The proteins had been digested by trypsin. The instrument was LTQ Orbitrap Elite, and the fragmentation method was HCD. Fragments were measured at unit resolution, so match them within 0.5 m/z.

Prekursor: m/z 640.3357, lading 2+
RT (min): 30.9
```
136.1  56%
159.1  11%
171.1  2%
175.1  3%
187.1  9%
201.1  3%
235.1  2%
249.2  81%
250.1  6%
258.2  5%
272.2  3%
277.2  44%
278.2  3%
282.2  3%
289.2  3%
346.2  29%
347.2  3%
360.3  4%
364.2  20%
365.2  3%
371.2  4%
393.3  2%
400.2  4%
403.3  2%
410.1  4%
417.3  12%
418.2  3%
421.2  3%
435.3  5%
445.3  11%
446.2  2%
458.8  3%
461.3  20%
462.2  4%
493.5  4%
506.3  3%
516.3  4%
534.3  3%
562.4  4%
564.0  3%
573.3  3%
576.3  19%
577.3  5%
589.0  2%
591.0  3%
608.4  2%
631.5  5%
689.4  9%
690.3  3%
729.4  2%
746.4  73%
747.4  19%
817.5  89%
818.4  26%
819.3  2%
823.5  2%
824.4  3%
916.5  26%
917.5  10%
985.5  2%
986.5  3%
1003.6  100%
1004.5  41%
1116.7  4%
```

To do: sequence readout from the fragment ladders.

The precursor has m/z 640.3357 and charge 2+, which gives a neutral mass of 1278.657 Da.

We read the y series from the C-terminus, starting from water plus a proton (19.018):
y1 175.1: +156.1 = R
y2 289.2: +114.1 = N
y3 360.3: +71.1 = A
y4 461.3: +101.0 = T
y5 576.3: +115.0 = D
y6 689.4: +113.1 = L/I
y7 746.4: +57.0 = G
y8 817.5: +71.1 = A
y9 916.5: +99.0 = V
y10 1003.6: +87.1 = S
y11 1116.7: +113.1 = L/I
Delta (MH+ - last y): 163.0 = Y

b series (read from the N-terminus; start 1.007, a proton):
b2 277.2: +276.2 = possibly E + F, or E + M(+15.99), or L/I + Y (order not shown)
b3 364.2: +87.0 = S
b5 534.3: +170.1 = possibly A + V, or G + L/I (order not shown)

YLSVAGLDTANR is the matched peptide, and its calculated mass is 1278.657 Da. Note that the steps do not separate L from I.

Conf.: 99%
Ions assigned: {"y10": 1003.6, "y8": 817.5, "a2": 249.2, "y7": 746.4, "b2": 277.2, "y10+i": 1004.5, "b3-18": 346.2, "y9": 916.5, "y8+i": 818.4, "y4": 461.3, "b3": 364.2, "y5": 576.3, "y7+i": 747.4, "b4-18": 445.3, "y9+i": 917.5, "y6": 689.4, "p-18^2": 631.5, "a4": 435.3, "y5+i": 577.3, "y4+i": 462.2, "y3": 360.3, "b5-18": 516.3, "y11": 1116.7, "y2-17": 272.2, "y10-17": 986.5, "y1": 175.1, "b3+i": 365.2, "a5": 506.3, "y9^2": 458.8, "y2": 289.2, "b6-18": 573.3, "b5": 534.3, "y6+i": 690.3, "b4-18+i": 446.2, "y10-18": 985.5, "y7-17": 729.4}